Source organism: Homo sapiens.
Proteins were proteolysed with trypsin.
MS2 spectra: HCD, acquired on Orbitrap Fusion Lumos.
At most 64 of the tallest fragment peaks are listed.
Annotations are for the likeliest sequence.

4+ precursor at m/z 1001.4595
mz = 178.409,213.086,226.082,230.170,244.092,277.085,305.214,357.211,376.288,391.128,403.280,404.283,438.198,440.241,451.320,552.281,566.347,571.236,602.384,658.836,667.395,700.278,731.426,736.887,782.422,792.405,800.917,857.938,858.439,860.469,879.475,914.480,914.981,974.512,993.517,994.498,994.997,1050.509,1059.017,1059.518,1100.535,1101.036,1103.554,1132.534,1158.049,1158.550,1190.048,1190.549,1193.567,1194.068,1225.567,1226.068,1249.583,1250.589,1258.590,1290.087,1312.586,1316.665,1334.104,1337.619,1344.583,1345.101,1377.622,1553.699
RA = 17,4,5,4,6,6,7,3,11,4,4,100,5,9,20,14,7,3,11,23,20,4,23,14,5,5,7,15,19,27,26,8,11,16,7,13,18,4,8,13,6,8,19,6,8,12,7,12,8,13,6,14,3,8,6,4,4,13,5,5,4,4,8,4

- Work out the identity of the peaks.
  213.09 internal-PD; 226.08 internal-EN-H2O; 244.09 internal-EN; 277.09 internal-EM(+15.99); 305.21 intact tag; 376.29 a1; 391.13 internal-NEM(+15.99); 404.28 b1; 438.20 internal-PPEN; 440.24 y5++; 451.32 y1; 566.35 y2; 571.24 internal-PTEEN; 602.38 b3; 658.84 y9++; 667.40 y3; 700.28 internal-PTEENE; 731.43 b4; 736.89 y10++; 782.42 y4; 792.41 y11-NH3++; 800.92 y11++; 857.94 y12++; 858.44 y12++ M+1; 860.47 b5; 879.48 y5; 914.48 y13++; 914.98 y13++ M+1; 974.51 b6; 993.52 y6; 994.50 y14++; 995.00 y14++ M+1; 1050.51 y15-NH3++; 1059.02 y15++; 1059.52 y15++ M+1; 1100.54 y16-CH4SO++; 1101.04 y16-CH4SO++ M+1; 1103.55 b7; 1132.53 y16++; 1158.05 y17-CH4SO++; 1158.55 y17-CH4SO++ M+1; 1190.05 y17++; 1190.55 y17++ M+1; 1193.57 y18-CH4SO++; 1194.07 y18-CH4SO++ M+1; 1225.57 y18++; 1226.07 y18++ M+1; 1250.59 b8; 1290.09 y19++; 1316.67 y9; 1337.62 b9; 1553.70 b11

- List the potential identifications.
  (+304.21)-VPTEENEM(+15.99)SSEADM(+15.99)EC(+57.02)LNQRPPENPDTDK(+304.21) 99%

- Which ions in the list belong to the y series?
  y1, y2, y3, y4, y5, y6, y9, y10, y11, y12, y13, y14, y15, y16, y17, y18 and y19.

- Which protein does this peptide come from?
  Heat shock protein 105 kDa (HSPH1, Q92598), residues 501 to 529.

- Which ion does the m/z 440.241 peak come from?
  Ion: y5++. m/z: 440.241. Corresponds to the last 5 residues (PDTDK), charge 2+.